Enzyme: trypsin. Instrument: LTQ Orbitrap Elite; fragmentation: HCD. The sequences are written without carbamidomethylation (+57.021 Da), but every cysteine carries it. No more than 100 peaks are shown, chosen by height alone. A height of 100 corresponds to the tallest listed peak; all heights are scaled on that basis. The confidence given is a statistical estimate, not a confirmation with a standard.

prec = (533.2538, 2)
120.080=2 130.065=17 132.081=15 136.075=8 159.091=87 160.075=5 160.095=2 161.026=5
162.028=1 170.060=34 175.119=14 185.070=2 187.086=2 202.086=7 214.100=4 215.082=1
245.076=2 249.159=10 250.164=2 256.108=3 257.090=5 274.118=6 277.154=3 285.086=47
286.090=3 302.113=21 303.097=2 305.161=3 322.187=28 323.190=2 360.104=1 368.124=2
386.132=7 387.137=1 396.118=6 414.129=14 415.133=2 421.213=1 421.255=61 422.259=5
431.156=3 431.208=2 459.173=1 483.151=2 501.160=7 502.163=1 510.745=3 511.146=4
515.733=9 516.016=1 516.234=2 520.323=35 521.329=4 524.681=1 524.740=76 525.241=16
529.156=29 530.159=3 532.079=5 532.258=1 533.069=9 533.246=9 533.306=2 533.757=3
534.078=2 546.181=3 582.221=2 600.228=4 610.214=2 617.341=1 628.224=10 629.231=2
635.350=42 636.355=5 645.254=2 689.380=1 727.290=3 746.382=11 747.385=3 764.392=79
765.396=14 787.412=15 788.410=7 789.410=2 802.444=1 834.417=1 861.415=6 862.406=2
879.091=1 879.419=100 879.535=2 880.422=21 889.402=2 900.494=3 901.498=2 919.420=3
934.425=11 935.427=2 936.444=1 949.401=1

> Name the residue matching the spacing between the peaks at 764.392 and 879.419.
The separation is 115.027, consistent with aspartate (D) at residue mass 115.027.

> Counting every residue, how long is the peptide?
Residues: 8.

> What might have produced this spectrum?
WDEDVVFR, probability 0.99

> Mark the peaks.
Imm-F 120.080, Imm-W 159.091, Imm-W isotope 160.095, y1 175.119, int DE 245.076, a2 274.118, b2 302.113, y2-NH3 305.161, y2 322.187, y2 isotope 323.190, int DED 360.104, y3 421.255, y3 isotope 422.259, b3 431.156, y7-H2O(2+) 431.208, int DEDV 459.173, y4 520.323, y4 isotope 521.329, p-NH3(2+) 524.740, p-NH3(2+) isotope 525.241, b4 546.181, y5-H2O 617.341, y5 635.350, y5 isotope 636.355, b5 645.254, y6-H2O 746.382, y6-H2O isotope 747.385, y6 764.392, y6 isotope 765.396, y7-H2O 861.415, y7 879.419, y7 isotope 880.422